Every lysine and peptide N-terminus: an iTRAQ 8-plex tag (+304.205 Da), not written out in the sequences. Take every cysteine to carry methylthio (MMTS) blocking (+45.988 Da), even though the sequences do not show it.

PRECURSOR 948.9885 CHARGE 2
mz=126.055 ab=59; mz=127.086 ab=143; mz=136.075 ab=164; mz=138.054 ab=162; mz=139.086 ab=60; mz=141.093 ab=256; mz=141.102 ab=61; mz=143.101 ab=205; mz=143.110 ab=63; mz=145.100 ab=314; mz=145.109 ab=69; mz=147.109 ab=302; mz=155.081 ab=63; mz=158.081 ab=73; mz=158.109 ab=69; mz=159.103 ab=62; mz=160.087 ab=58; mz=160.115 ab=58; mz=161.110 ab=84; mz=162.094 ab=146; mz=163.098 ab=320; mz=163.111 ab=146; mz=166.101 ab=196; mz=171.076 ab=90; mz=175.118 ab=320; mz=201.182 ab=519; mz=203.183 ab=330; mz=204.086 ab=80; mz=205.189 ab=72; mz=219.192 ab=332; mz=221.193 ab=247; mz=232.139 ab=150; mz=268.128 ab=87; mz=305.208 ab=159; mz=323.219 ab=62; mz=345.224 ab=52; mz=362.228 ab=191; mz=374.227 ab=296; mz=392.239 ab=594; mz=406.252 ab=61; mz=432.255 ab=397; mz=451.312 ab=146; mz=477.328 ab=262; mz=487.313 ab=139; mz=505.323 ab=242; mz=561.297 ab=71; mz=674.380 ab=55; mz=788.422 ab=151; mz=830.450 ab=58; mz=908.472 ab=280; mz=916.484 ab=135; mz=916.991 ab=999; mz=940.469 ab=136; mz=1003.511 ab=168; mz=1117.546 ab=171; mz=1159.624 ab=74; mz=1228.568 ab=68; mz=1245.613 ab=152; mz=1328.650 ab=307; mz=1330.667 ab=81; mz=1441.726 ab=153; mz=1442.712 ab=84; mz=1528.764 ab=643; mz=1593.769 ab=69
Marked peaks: 175.118 is y1 | 232.139 is y2 | 345.224 is y3 | 392.239 is b1 | 432.255 is y4 | 477.328 is a2 | 487.313 is b2-18 | 505.323 is b2 | 561.297 is y5 | 674.380 is y6 | 788.422 is y7 | 916.484 is y8 | 916.991 is precursor-64(2+) | 940.469 is precursor-17(2+) | 1003.511 is y9 | 1117.546 is y10 | 1245.613 is y11 | 1328.650 is y12-64 | 1441.726 is y13-64
ID: SIM[Oxidation]QNSQNLESIGR [firm, 99%]
Elemental formula: C70[13C]7H133N24[15N]O28S; Theoretical neutral mass: 1895.9678 Da; Matched intensity: 39%; Backbone bonds with an ion: 13 of 13; Protein: Tissue-type plasminogen activator (Plat, A0A0V1JRY1); Observed mass: 1895.962 Da

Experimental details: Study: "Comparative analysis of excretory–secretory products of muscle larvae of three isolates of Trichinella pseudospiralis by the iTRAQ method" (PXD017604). Sampled organism(s): Trichinella pseudospiralis. Sample conditions: material: excretory-secretory products of muscle larvae; time: muscle larva stage; isolates mixed: USA, Australia, Russia (2 channels each). The proteins underwent trypsin digestion. Measured on Q Exactive.